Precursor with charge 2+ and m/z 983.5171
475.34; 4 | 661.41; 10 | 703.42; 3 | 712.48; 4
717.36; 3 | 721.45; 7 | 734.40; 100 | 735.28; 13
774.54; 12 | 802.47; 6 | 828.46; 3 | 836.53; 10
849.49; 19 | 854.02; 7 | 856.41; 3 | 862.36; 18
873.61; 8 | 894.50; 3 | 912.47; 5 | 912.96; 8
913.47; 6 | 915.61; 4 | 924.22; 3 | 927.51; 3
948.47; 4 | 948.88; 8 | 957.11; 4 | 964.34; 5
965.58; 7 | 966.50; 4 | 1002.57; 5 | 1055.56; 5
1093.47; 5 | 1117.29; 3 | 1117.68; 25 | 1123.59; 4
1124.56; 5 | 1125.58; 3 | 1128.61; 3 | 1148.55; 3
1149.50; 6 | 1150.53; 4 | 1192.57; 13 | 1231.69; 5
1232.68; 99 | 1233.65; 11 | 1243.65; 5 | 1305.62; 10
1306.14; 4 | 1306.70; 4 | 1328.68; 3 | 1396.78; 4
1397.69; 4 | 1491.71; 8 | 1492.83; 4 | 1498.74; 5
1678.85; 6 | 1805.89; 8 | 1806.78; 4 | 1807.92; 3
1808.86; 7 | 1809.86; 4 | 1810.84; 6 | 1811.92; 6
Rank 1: (tmtpro)-GLWIVEDDPYGELR
P(correct): 0.99
Also possible: none close
Modifications: a TMTpro tag on the N-terminus | Matched intensity: 60% | Cleavages seen: 9 of 13 | Protein match: Aromatic-amino-acid aminotransferase (KY5_4552, A0A291QCQ6) | Location: 202-215 | Order not fixed by the main ion series: G1-L2, P9-Y10, G11-E12, L13-R14
Fragment matches: 734.40 is y6, 1232.68 is b8, 1117.68 is b7, 849.49 is y7, 1192.57 is y10, 735.28 is y6 13C, 774.54 is b4, 1233.65 is b8 13C, 661.41 is b3, 1305.62 is y11, 873.61 is b5, 1491.71 is y12, 1678.85 is b12, 1002.57 is b6, 1093.47 is y9, 475.34 is b2, 1492.83 is b10, 717.36 is y6-NH3

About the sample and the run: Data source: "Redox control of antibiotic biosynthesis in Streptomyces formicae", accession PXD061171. The sample comes from Streptomyces formicae. Digestion enzyme: trypsin. The fragmentation method was CID, and the measurements were made on Orbitrap Eclipse. Fragment tolerance: 0.5 m/z.